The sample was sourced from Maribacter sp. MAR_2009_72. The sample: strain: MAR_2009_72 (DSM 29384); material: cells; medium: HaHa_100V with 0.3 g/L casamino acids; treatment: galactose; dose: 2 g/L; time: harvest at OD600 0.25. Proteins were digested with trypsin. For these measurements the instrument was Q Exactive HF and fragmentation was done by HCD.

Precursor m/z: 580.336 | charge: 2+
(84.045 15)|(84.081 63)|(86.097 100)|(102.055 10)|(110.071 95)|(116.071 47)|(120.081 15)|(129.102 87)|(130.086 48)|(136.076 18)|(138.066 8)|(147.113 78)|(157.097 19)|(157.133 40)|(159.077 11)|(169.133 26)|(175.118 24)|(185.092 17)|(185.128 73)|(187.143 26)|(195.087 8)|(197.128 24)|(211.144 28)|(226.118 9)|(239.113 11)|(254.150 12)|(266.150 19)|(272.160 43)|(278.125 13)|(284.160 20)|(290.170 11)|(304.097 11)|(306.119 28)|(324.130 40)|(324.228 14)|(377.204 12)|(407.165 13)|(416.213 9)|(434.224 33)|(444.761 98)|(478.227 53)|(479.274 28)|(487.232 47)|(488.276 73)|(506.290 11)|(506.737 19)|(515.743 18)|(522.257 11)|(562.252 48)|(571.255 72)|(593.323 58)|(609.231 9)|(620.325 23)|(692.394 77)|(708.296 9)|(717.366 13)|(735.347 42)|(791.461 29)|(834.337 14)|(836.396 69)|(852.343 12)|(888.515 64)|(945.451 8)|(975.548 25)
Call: LASPVVSGSSKK (confidence 99%)
Formula: C50H90N14O17
Share of listed intensity explained: 54%
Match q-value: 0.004
Order not shown by the fragments: L1-A2, G8-K11
Identified fragments: imm. K-NH3 at 84.081; imm. L/I at 86.097; y1-H2O at 129.102; y1-NH3 at 130.086; y1 at 147.113; internal-SP-CO at 157.097; a2 at 157.133; internal-AS at 159.077; internal-PV-CO at 169.133; internal-SP at 185.092; b2 at 185.128; internal-PV at 197.128; b3-H2O at 254.150; internal-SPV-H2O at 266.150; b3 at 272.160; internal-SPV at 284.160; y9^2+ at 444.761; y10-H2O^2+ at 479.274; y10^2+ at 488.276; y5 at 506.290; y6 at 593.323; y7 at 692.394; y8 at 791.461; y9 at 888.515; y10 at 975.548